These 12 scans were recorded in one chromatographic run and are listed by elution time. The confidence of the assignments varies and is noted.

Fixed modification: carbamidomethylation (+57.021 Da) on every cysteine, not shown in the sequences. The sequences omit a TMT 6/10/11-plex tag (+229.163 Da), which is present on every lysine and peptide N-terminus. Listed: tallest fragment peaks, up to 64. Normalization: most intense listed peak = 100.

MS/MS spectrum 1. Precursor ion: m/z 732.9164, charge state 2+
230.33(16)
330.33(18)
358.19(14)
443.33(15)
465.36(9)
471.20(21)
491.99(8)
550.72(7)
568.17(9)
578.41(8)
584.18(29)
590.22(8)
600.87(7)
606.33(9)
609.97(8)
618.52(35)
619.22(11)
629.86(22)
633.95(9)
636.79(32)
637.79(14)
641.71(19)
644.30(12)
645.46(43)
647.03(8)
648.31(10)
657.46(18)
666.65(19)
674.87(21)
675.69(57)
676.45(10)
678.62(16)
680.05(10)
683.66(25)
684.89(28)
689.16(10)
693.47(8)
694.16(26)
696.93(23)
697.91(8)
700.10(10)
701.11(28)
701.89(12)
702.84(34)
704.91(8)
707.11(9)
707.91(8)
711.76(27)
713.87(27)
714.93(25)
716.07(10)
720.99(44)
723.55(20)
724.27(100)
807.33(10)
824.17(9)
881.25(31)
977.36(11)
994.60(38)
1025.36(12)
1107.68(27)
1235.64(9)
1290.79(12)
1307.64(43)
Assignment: QLIGQQQHQR
Conf.: fair
Precursor neutral mass: 1463.818 Da
Matched peaks: 330.33 -> a(1) | 358.19 -> b(1) | 443.33 -> a(2) | 471.20 -> b(2) | 568.17 -> y(4) | 584.18 -> b(3) | 724.27 -> parent-18(2+) | 807.33 -> y(6)-17 | 824.17 -> y(6) | 881.25 -> y(7) | 977.36 -> y(8)-17 | 994.60 -> y(8) | 1025.36 -> b(7) | 1107.68 -> y(9) | 1290.79 -> b(9)

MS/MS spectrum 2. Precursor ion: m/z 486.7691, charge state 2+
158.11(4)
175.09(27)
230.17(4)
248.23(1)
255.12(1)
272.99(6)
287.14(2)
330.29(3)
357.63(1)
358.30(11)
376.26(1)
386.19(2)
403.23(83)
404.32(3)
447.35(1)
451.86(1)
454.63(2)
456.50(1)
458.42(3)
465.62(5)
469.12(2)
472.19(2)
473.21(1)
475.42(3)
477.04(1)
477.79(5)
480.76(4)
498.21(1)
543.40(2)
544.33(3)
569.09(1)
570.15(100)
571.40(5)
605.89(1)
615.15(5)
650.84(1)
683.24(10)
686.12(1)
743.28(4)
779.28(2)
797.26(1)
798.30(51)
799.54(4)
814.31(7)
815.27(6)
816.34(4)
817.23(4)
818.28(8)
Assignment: GAPDIDR
Conf.: good
Chemical formula: C38[13C]4H70N11[15N]O14
Precursor error: -0.3 ppm
Cleavages seen: 5 of 6
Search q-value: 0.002
Precursor neutral mass: 971.524 Da
Matched peaks: 175.09 -> y(1) | 272.99 -> y(2)-17 | 287.14 -> b(1) | 358.30 -> b(2) | 403.23 -> y(3) | 404.32 -> y(3) iso1 | 477.79 -> parent-18(2+) | 570.15 -> b(4) | 615.15 -> y(5) | 683.24 -> b(5) | 798.30 -> b(6)

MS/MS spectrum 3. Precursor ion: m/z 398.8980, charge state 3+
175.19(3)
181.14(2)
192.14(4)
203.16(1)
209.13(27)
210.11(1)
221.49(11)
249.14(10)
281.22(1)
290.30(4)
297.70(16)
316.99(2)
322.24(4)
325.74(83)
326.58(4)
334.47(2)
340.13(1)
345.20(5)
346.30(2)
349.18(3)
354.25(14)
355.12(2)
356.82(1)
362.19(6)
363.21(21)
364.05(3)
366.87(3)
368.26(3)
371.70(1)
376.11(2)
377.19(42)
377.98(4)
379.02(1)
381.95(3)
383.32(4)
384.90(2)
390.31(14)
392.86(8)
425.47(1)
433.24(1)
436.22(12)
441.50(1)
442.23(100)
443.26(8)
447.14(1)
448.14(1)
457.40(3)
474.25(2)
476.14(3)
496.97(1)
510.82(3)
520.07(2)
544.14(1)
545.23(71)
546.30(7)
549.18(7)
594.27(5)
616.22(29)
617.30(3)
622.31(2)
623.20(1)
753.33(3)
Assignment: SLDAHPGLR
Conf.: good
Chemical formula: C49[13C]4H88N15[15N]O15
Precursor error: +0.2 ppm
Cleavages seen: 6 of 8
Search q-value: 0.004
Precursor neutral mass: 1193.672 Da
Matched peaks: 175.19 -> y(1) | 221.49 -> y(4)(2+) | 290.30 -> y(5)(2+) | 325.74 -> y(6)(2+) | 345.20 -> y(3) | 377.19 -> b(5)(2+) | 383.32 -> y(7)(2+) | 442.23 -> y(4) | 443.26 -> y(4) iso1 | 510.82 -> b(8)(2+) | 545.23 -> b(3) | 546.30 -> b(3) iso1 | 616.22 -> b(4) | 617.30 -> b(4) iso1 | 753.33 -> b(5)

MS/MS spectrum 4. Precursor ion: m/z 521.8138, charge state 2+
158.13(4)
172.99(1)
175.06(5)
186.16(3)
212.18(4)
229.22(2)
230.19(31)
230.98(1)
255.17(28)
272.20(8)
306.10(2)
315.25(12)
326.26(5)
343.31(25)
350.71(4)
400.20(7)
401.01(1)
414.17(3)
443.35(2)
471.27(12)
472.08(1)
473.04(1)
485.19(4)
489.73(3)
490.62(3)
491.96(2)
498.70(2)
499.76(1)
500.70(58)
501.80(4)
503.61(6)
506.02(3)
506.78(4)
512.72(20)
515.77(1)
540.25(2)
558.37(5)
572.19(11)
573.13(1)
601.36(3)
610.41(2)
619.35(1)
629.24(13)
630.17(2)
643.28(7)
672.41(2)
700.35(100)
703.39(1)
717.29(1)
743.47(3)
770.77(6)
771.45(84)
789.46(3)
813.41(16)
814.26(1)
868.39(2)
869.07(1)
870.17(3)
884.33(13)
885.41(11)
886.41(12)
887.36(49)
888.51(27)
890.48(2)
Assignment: LGASAAAPR
Conf.: good
Chemical formula: C42[13C]4H80N13[15N]O13
Precursor error: -0.3 ppm
Cleavages seen: 7 of 8
Precursor neutral mass: 1041.613 Da
Matched peaks: 158.13 -> y(1)-17 | 175.06 -> y(1) | 255.17 -> y(2)-17 | 272.20 -> y(2) | 315.25 -> a(1) | 343.31 -> b(1) or y(3) | 400.20 -> b(2) | 401.01 -> b(2) iso1 | 414.17 -> y(4) | 443.35 -> a(3) | 471.27 -> b(3) | 472.08 -> b(3) iso1 | 485.19 -> y(5) | 512.72 -> parent-18(2+) | 558.37 -> b(4) | 572.19 -> y(6) | 573.13 -> y(6) iso1 | 601.36 -> a(5) | 629.24 -> b(5) | 630.17 -> b(5) iso1 | 643.28 -> y(7) | 700.35 -> y(8) | 743.47 -> a(7) | 771.45 -> b(7) | 868.39 -> b(8)

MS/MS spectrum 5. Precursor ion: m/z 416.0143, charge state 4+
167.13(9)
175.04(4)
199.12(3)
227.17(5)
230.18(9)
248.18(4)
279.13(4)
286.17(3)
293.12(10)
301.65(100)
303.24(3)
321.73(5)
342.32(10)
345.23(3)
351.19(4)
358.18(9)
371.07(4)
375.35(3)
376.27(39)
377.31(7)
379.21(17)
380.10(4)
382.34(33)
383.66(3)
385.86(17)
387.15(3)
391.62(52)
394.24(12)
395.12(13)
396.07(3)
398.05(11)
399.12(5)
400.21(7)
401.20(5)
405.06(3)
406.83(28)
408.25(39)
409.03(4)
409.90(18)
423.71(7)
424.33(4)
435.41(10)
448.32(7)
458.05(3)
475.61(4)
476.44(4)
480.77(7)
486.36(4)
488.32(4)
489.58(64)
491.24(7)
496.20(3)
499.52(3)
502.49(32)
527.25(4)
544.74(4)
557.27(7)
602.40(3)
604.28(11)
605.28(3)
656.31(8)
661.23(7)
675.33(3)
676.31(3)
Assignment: no confident match
Precursor neutral mass: 1660.028 Da

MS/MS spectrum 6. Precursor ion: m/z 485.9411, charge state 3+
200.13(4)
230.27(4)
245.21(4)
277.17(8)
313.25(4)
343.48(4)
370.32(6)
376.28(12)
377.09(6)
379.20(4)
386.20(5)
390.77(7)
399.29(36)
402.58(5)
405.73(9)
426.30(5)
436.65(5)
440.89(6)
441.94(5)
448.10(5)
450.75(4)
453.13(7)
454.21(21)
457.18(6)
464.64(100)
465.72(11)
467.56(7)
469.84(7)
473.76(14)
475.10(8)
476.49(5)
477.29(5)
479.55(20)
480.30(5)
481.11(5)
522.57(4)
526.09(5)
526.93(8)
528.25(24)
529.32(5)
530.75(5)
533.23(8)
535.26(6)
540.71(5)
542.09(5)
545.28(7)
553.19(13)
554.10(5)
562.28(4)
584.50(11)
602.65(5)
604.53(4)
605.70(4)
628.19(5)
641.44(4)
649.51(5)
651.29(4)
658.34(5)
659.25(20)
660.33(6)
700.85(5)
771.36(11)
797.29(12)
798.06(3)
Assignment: QVAMPFHQIR
Conf.: fair
Precursor neutral mass: 1454.801 Da
Matched peaks: 399.29 -> y(6)(2+) | 457.18 -> b(2) | 464.64 -> y(7)(2+) | 528.25 -> b(3) | 529.32 -> b(3) iso1 | 553.19 -> y(4) | 554.10 -> y(4) iso1 | 584.50 -> b(8)(2+) | 659.25 -> b(4) | 660.33 -> b(4) iso1 | 797.29 -> y(6)

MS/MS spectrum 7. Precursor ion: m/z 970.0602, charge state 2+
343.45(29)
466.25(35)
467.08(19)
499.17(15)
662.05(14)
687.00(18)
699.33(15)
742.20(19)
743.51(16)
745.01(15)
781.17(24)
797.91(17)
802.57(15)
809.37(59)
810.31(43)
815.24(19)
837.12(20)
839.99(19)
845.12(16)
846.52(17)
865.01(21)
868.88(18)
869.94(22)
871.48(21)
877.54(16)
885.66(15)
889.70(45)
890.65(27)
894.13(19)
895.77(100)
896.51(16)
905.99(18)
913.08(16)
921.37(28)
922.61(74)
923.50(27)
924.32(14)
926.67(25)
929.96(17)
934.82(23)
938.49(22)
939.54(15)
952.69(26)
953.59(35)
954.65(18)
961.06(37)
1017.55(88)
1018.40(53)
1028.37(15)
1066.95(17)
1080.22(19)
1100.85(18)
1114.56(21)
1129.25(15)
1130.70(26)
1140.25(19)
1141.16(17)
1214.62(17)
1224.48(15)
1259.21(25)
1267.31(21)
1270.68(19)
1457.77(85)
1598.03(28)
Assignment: ISSYEIPLGTVYLVR
Conf.: speculative
Precursor neutral mass: 1938.106 Da
Matched peaks: 343.45 -> b(1) | 499.17 -> b(3)-18 | 809.37 -> b(5) | 922.61 -> b(6) | 923.50 -> b(6) iso1 | 961.06 -> parent-18(2+) | 1017.55 -> y(9) | 1018.40 -> y(9) iso1 | 1114.56 -> b(8)-18 | 1130.70 -> y(10)

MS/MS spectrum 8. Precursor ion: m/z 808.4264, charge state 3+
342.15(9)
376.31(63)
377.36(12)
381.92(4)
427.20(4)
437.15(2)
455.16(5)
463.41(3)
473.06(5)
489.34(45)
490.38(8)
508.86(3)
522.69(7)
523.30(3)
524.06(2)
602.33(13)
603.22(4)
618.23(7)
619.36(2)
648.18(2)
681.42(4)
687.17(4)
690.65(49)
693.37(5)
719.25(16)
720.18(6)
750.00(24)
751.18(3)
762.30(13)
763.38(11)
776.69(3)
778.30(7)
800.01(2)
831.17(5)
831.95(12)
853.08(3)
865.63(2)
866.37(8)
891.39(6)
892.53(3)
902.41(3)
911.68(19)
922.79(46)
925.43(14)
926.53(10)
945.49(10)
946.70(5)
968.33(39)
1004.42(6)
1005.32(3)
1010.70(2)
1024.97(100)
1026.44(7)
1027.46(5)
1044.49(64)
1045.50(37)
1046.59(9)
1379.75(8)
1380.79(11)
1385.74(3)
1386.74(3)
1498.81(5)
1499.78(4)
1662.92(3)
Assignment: no confident match
Precursor neutral mass: 2422.257 Da

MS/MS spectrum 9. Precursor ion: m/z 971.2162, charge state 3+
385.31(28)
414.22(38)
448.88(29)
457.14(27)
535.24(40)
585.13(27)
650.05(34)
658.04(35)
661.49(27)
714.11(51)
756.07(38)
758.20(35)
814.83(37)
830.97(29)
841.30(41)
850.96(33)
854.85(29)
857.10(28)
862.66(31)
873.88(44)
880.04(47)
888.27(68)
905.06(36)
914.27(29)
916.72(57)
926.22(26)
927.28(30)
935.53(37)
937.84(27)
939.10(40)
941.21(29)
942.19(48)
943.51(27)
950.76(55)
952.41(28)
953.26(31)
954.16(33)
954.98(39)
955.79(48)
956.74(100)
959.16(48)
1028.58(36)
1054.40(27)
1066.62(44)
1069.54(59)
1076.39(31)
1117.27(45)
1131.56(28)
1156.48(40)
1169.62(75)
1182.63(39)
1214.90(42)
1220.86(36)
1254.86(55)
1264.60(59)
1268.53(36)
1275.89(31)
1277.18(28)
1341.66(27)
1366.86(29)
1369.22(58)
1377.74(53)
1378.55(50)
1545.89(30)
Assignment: none found
Precursor neutral mass: 2910.627 Da

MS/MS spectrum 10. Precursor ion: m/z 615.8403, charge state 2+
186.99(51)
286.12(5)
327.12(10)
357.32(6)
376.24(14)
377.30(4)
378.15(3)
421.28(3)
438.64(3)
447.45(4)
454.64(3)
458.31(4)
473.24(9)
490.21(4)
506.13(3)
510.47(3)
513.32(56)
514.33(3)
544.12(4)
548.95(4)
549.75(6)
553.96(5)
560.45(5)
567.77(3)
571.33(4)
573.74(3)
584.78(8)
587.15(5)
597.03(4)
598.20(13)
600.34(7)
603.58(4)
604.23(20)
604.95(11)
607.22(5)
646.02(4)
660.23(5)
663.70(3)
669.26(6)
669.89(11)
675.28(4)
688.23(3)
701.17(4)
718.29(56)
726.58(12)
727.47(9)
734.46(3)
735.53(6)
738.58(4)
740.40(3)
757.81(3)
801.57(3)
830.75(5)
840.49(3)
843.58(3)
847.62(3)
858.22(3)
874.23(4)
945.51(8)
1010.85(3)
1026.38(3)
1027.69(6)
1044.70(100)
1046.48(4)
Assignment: none found
Precursor neutral mass: 1229.666 Da

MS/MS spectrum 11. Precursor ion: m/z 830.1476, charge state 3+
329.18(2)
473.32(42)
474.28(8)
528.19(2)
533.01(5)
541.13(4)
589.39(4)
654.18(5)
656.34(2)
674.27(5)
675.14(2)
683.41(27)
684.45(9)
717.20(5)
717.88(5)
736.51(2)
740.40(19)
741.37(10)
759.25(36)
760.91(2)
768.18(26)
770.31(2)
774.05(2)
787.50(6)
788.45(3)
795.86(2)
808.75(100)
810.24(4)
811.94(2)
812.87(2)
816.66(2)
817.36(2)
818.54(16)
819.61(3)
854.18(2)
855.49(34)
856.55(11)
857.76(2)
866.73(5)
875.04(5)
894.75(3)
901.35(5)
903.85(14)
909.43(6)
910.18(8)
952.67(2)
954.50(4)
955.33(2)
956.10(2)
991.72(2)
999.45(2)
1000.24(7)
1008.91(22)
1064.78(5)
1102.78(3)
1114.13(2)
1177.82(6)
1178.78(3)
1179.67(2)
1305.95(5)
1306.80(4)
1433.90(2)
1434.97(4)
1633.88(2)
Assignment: unidentified
Precursor neutral mass: 2487.421 Da

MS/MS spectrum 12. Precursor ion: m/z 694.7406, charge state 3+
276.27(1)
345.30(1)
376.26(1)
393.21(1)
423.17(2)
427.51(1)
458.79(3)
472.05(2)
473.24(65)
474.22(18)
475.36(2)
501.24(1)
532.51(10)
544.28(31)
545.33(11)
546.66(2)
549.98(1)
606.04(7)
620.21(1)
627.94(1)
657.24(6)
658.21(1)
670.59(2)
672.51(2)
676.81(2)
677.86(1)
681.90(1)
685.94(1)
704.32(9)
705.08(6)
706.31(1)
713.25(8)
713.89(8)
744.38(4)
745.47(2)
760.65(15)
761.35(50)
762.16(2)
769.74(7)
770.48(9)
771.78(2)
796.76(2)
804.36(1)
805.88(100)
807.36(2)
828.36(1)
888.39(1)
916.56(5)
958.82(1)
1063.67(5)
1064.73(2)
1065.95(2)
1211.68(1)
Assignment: YPELLAFFQSLAPK
Conf.: firm
Chemical formula: C96[13C]8H158N18[15N]2O24
Precursor error: +1.6 ppm
Cleavages seen: 7 of 13
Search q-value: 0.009
Precursor neutral mass: 2081.200 Da
Matched peaks: 458.79 -> b(6)(2+) | 472.05 -> b(2)-18 | 473.24 -> y(2) | 474.22 -> y(2) iso1 | 532.51 -> b(7)(2+) | 544.28 -> y(3) | 545.33 -> y(3) iso1 | 606.04 -> b(8)(2+) | 657.24 -> y(4) | 658.21 -> y(4) iso1 | 704.32 -> b(10)-18(2+) or a(4) | 713.25 -> b(10)(2+) | 744.38 -> y(5) | 745.47 -> y(5) iso1 | 761.35 -> b(11)-18(2+) | 769.74 -> b(11)(2+) | 805.88 -> b(12)(2+) | 916.56 -> b(6) | 1063.67 -> b(7) | 1064.73 -> b(7) iso1

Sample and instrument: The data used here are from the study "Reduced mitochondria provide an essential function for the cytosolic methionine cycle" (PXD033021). Organism: Paratrimastix pyriformis. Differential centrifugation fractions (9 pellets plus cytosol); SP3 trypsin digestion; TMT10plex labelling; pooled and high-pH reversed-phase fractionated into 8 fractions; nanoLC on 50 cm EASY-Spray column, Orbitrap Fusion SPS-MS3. Experimental condition: material: cells; tmt channels: differential centrifugation subcellular fractions (LOPIT). The proteins had been digested by trypsin. How were the spectra acquired? On Orbitrap Fusion, using CID. The fragment scans are low resolution (about ±0.5 m/z).